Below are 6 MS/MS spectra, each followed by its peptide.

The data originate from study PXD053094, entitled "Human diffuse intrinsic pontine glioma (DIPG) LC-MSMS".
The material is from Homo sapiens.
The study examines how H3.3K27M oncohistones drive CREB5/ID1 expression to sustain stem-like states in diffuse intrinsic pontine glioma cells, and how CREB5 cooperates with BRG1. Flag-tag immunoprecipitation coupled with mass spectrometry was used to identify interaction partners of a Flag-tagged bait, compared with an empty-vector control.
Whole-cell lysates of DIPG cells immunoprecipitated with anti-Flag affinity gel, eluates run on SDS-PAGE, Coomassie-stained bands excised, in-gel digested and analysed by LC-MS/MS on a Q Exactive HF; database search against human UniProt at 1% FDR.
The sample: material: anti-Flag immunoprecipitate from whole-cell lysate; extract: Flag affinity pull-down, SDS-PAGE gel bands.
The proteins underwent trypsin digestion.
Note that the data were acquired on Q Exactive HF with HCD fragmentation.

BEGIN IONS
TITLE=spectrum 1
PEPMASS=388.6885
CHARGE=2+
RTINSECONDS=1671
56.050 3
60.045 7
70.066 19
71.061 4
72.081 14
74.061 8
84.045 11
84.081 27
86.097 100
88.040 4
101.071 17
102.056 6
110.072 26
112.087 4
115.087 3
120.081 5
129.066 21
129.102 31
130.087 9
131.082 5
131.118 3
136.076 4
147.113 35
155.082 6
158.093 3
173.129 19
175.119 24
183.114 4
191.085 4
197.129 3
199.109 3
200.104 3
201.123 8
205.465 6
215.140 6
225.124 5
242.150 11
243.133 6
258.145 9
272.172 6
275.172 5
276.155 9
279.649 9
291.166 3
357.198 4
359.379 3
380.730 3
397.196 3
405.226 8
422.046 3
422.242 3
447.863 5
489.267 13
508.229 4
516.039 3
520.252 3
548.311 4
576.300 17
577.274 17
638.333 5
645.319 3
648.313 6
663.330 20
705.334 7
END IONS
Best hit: AGAAMAER [highly likely]
Ions assigned:
84.045 Imm-E-18
101.071 a2
102.056 Imm-E
112.087 Imm-R-17
129.066 b2
158.093 y1-17
175.119 y1
200.104 b3
577.274 y5
648.313 y6
705.334 y7

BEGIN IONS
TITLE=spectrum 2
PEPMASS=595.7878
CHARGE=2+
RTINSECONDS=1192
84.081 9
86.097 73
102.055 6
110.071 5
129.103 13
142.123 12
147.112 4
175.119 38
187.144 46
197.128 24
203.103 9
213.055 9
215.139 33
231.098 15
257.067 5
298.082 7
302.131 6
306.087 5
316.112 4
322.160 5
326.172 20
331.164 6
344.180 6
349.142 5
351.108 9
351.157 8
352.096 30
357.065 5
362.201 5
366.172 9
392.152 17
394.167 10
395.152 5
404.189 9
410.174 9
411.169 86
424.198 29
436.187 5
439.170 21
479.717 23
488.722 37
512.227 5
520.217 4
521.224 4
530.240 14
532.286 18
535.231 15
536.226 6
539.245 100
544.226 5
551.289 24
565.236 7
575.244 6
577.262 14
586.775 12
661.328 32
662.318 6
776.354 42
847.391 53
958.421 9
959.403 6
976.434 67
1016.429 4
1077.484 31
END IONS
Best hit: ITEADEKNDR [almost certain]
Ions assigned:
84.081 Imm-K-17
86.097 Imm-L/I
102.055 Imm-E
175.119 y1
187.144 a2
197.128 b2-18
203.103 internal TE-28
215.139 b2
231.098 internal TE
316.112 internal EAD
322.160 y5-18^2+
326.172 b3-18
331.164 y5^2+
344.180 b3
404.189 y3
424.198 y7^2+
479.717 y8-18^2+
488.722 y8^2+
532.286 y4
539.245 y9^2+
586.775 prec-18^2+
661.328 y5
776.354 y6
847.391 y7
958.421 y8-18
959.403 y8-17
976.434 y8
1077.484 y9

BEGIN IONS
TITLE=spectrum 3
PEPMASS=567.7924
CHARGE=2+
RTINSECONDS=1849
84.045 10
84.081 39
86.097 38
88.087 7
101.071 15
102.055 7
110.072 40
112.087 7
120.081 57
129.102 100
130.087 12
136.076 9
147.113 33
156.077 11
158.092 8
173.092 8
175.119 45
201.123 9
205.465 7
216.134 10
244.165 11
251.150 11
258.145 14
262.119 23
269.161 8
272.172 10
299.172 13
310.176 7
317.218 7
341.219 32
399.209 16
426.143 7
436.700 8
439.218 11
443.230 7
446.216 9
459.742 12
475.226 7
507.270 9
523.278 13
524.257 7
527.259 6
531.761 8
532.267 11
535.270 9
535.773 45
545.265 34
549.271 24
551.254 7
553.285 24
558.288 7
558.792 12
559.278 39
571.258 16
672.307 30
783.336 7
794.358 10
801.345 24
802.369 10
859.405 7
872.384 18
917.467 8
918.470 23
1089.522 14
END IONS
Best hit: TAAHFHEPPK [highly likely]
Ions assigned:
84.045 Imm-E-18
84.081 Imm-K-17
102.055 Imm-E
110.072 Imm-H
120.081 Imm-F
129.102 y1-18
130.087 y1-17
147.113 y1
173.092 b2
216.134 a3
244.165 y2
341.219 y3
559.278 prec-17^2+
794.358 b7

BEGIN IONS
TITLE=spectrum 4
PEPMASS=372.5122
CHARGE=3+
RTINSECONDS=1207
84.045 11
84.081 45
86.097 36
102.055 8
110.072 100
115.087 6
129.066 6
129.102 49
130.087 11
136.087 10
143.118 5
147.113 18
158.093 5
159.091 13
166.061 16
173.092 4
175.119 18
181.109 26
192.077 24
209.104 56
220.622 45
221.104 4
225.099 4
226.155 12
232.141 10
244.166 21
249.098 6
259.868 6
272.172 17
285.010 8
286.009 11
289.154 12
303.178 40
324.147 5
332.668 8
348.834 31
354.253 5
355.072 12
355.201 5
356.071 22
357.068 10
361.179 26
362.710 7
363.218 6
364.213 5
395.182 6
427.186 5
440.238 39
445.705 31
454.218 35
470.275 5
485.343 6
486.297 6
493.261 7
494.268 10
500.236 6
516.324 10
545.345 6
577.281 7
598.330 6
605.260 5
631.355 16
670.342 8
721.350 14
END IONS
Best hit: AHWGSHHAGR [almost certain]
Ions assigned:
110.072 Imm-H
129.066 internal AG
158.093 y1-17
159.091 Imm-W
175.119 y1
181.109 a2
209.104 b2
220.622 y4^2+
225.099 internal SH
232.141 y2
289.154 y5^2+
303.178 y3
324.147 internal HW
332.668 y6^2+
348.834 y9^3+
361.179 y7^2+
395.182 b3
440.238 y4
445.705 y8-17^2+
454.218 y8^2+
721.350 y7

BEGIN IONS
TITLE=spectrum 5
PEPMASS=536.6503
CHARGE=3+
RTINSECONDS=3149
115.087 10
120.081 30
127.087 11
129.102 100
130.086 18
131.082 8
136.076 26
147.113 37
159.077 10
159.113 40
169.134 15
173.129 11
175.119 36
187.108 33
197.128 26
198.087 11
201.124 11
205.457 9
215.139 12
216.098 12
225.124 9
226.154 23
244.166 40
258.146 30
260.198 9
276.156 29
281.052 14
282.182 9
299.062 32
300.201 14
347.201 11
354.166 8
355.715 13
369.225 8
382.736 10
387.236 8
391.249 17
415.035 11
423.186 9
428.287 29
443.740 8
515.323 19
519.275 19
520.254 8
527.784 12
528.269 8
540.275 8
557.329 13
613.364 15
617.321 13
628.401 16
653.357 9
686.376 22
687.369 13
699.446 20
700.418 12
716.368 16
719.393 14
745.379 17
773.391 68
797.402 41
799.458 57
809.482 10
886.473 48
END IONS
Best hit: KKVEQPVIEEPALK [almost certain]
Ions assigned:
129.102 b2^2+
130.086 y1-17
147.113 y1
260.198 y2
282.182 internal PAL
347.201 b6-17^2+
355.715 b6^2+
428.287 y4
557.329 y5
613.364 b5
686.376 y6
799.458 y7
809.482 b7

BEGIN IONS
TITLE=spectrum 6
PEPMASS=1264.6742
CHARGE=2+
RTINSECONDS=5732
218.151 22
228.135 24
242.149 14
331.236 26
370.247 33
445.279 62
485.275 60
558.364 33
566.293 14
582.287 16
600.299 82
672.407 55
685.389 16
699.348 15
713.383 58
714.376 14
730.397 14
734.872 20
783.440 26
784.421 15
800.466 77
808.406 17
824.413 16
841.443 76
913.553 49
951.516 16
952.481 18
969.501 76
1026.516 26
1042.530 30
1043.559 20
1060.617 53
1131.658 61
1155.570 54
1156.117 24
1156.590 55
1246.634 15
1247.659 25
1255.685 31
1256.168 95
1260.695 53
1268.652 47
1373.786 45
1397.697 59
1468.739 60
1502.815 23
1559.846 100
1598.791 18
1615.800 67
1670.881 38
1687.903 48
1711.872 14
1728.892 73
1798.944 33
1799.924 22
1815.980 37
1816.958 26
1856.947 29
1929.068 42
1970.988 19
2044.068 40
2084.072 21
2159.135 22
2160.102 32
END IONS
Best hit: KGAIDDLQQGELEAFIQNLNLAK [almost certain]
Ions assigned:
218.151 y2
228.135 internal NL
242.149 internal LQ
331.236 y3
370.247 b4
445.279 y4
485.275 b5
558.364 y5
582.287 b6-18
600.299 b6
672.407 y6
685.389 a7
699.348 b13^2+
713.383 b7
734.872 b14^2+
783.440 y7-17
800.466 y7
808.406 b15^2+
824.413 b8-17
841.443 b8
913.553 y8
952.481 b9-17
969.501 b9
1026.516 b10
1042.530 b19^2+
1060.617 y9
1131.658 y10
1155.570 b11
1156.117 b21^2+
1255.685 prec-18^2+
1256.168 prec-17^2+
1260.695 y11
1268.652 b12
1373.786 y12
1397.697 b13
1468.739 b14
1502.815 y13
1559.846 y14
1598.791 b15-17
1615.800 b15
1670.881 y15-17
1687.903 y15
1711.872 b16-17
1728.892 b16
1798.944 y16-17
1815.980 y16
1856.947 b17
1929.068 y17
1970.988 b18
2044.068 y18
2084.072 b19